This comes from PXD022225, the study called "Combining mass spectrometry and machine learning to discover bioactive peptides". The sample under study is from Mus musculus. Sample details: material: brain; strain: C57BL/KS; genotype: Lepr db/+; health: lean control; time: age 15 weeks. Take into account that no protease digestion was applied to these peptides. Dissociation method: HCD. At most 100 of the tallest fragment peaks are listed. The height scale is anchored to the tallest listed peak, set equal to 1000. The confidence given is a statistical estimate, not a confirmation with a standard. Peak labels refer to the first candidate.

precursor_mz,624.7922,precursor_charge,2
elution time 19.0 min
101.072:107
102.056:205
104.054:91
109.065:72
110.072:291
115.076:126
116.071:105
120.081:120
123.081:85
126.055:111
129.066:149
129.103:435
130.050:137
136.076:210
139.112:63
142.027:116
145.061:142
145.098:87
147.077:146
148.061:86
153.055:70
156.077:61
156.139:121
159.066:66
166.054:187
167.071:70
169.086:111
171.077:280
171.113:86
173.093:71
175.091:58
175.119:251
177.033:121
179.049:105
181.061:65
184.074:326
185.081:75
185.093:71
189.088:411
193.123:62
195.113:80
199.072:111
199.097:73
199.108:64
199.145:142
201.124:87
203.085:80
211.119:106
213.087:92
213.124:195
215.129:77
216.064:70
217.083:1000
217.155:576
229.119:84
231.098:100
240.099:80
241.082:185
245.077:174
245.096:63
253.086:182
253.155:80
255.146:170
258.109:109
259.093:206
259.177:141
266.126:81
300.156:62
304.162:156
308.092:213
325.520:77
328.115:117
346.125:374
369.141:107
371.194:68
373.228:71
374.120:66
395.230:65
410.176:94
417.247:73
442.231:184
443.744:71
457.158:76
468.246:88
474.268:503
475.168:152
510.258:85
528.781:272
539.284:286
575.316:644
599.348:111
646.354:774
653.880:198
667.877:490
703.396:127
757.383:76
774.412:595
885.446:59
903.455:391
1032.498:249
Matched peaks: 217.08 b2, 646.35 y6, 575.32 y5, 774.41 y7, 474.27 y4, 189.09 a2, 903.46 y8, 346.13 b3, 175.12 y1, 1032.50 y9, 102.06 imm. E, 304.16 y2, 475.17 b4, 328.12 b3-H2O, 199.07 b2-H2O, 101.07 imm. Q, 457.16 b4-H2O, 757.38 y7-NH3, 417.25 y3, 374.12 DEE internal, 300.16 GLE internal, 885.45 y8-H2O
Peptide call: TDEEQATGLER - 99%
Modified residues: none; Chemical formula: C49H81N15O23; Monoisotopic mass: 1247.5630 Da; Matched intensity: 38%